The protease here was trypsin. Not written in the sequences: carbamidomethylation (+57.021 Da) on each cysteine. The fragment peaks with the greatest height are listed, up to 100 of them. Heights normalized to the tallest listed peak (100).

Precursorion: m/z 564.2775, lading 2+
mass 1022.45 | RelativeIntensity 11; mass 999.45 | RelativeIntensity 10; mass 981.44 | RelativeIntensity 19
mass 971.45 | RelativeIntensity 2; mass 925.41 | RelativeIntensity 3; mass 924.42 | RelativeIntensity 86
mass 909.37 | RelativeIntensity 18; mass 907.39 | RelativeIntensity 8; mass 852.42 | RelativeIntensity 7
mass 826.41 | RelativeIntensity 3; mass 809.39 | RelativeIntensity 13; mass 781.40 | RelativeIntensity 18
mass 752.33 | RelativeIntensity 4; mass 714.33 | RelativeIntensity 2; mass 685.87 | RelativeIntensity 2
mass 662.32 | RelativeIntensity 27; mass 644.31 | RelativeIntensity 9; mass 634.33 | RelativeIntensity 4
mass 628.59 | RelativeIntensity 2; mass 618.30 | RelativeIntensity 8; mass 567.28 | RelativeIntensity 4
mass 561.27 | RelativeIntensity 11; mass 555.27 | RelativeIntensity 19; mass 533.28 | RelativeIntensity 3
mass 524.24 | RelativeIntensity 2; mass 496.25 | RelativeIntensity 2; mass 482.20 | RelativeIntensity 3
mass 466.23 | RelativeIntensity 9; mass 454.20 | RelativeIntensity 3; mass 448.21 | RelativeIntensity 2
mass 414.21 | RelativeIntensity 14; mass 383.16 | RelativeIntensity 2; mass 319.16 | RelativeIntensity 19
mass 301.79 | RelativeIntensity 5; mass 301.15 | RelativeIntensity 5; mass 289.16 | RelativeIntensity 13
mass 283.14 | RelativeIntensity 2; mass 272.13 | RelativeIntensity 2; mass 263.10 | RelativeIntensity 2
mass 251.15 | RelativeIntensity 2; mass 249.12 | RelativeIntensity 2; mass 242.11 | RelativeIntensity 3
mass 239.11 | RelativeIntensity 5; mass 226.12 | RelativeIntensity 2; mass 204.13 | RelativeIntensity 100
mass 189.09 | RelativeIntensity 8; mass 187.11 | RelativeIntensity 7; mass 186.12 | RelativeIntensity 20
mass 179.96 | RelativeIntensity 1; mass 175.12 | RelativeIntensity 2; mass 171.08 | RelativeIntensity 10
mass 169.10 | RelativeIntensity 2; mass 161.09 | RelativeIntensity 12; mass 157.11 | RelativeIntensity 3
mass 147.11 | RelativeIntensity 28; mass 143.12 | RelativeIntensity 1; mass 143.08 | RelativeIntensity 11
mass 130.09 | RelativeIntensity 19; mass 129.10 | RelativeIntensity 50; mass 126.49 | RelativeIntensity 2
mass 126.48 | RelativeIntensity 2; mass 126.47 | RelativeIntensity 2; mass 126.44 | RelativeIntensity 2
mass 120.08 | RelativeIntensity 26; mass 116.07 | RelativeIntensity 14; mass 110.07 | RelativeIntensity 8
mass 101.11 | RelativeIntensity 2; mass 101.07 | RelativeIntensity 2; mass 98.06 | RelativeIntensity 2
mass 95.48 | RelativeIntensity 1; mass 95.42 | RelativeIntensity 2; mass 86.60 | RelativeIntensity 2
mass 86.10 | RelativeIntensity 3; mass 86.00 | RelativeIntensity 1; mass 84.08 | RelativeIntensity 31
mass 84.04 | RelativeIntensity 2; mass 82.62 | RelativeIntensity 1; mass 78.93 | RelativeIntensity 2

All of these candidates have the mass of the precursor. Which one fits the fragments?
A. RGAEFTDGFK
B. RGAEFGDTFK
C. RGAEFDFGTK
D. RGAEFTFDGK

Result: D, RGAEFTFDGK. The b and y ion matches total 8 for A, 7 for B, 6 for C and 12 for D.

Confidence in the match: 99%
Annotated peaks: {"y1": 147.11, "y2": 204.13, "y3": 319.16, "y4": 466.23, "y5": 567.28, "y9": 971.45, "b4": 414.21, "b5": 561.27, "b6": 662.32, "b7": 809.39, "b8": 924.42, "b9": 981.44, "y1-H2O": 129.10, "y1-NH3": 130.09, "y2-H2O": 186.12, "y2-NH3": 187.11, "y3-H2O": 301.15, "y4-H2O": 448.21, "b5-H2O++": 272.13, "b6-H2O": 644.31, "b8-NH3": 907.39, "b8-NH3++": 454.20, "a5": 533.28, "a6": 634.33, "a7": 781.40, "prec-H2O++": 555.27, "internal FT": 249.12, "internal FD": 263.10, "imm E-H2O": 84.04, "imm K-NH3": 84.08, "imm K": 101.11, "imm F": 120.08}